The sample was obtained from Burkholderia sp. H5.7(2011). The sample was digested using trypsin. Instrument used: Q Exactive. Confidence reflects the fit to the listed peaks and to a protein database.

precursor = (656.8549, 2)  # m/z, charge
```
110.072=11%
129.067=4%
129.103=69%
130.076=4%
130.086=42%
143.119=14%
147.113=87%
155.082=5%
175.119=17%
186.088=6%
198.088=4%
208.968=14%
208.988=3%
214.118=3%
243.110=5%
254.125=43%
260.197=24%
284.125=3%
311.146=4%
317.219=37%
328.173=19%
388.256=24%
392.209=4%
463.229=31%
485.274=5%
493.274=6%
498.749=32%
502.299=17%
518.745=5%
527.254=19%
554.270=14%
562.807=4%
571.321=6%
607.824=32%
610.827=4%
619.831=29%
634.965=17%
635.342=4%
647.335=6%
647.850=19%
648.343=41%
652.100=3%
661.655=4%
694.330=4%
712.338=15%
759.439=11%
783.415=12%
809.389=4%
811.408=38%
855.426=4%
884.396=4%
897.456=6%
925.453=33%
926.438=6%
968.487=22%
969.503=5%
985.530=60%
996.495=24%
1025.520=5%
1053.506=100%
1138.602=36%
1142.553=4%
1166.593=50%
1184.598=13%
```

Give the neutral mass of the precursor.
Subtract 1.00728 from the m/z and multiply the result by 2: 1311.695 Da.

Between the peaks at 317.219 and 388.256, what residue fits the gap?
Gap of 71.037 observed, consistent with residue mass 71.037 for alanine (A).

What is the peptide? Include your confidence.
1) [Carbamidomethyl]-NRPEGTVNAGLK - 85%

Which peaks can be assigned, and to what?
- 129.067: internal-AG
- 129.103: y1-H2O
- 130.086: y1-NH3
- 147.113: y1
- 186.088: internal-NA
- 214.118: internal-VN
- 243.110: internal-NAG
- 260.197: y2
- 284.125: internal-PEG
- 311.146: b2-NH3
- 317.219: y3
- 328.173: b2
- 388.256: y4
- 463.229: b8^2
- 485.274: y5-NH3
- 493.274: y10^2
- 498.749: b9^2
- 502.299: y5
- 518.745: b10-NH3^2
- 527.254: b10^2
- 554.270: b4
- 562.807: y11-NH3^2
- 571.321: y11^2
- 647.850: p-H2O^2
- 648.343: p-NH3^2
- 694.330: b6-H2O
- 712.338: b6
- 759.439: y8
- 783.415: a7
- 811.408: b7
- 897.456: a8
- 925.453: b8
- 968.487: a9
- 985.530: y10
- 996.495: b9
- 1025.520: a10
- 1053.506: b10
- 1138.602: a11
- 1166.593: b11

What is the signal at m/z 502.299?
Assignment for m/z 502.299: y5, i.e. the last 5 residues (NAGLK), charge 1+.

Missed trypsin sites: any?
No missed cleavages.